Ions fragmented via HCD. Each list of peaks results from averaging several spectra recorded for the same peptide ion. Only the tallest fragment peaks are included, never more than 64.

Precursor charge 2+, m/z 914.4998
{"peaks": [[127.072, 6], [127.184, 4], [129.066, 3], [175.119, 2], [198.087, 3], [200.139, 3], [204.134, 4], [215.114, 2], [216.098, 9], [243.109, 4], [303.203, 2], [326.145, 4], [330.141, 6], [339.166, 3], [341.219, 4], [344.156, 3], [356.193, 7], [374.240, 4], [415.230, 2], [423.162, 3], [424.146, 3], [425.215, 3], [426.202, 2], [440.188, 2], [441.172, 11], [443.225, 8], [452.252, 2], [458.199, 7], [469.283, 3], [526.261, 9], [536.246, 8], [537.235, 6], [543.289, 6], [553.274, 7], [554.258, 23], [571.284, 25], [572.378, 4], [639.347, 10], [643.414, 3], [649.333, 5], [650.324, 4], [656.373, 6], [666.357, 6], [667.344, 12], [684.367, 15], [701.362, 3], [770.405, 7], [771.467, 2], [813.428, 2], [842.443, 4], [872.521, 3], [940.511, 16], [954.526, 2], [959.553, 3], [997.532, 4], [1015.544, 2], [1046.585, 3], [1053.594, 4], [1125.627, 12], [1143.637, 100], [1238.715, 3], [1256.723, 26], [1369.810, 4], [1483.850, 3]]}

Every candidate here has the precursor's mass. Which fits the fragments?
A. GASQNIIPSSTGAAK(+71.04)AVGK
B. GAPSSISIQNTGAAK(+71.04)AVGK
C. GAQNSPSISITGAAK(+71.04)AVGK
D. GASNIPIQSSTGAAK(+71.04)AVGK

GASQNIIPSSTGAAK(+71.04)AVGK, candidate A.

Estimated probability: 0.99
Assigned peaks:
mz,ion
129.066,b(2)
198.087,b(3)-H2O
204.134,y(2)
216.098,b(3)
303.203,y(3)
326.145,b(4)-H2O
330.141,int. SQN
341.219,int. NII
344.156,b(4)
356.193,int. QNI
374.240,y(4)
440.188,b(5)-H2O
441.172,b(5)-NH3
443.225,int. SQNI
458.199,b(5)
469.283,int. QNII
543.289,a(6)
553.274,b(6)-H2O
554.258,b(6)-NH3
571.284,b(6)
656.373,a(7)
666.357,b(7)-H2O
667.344,b(7)-NH3
684.367,b(7)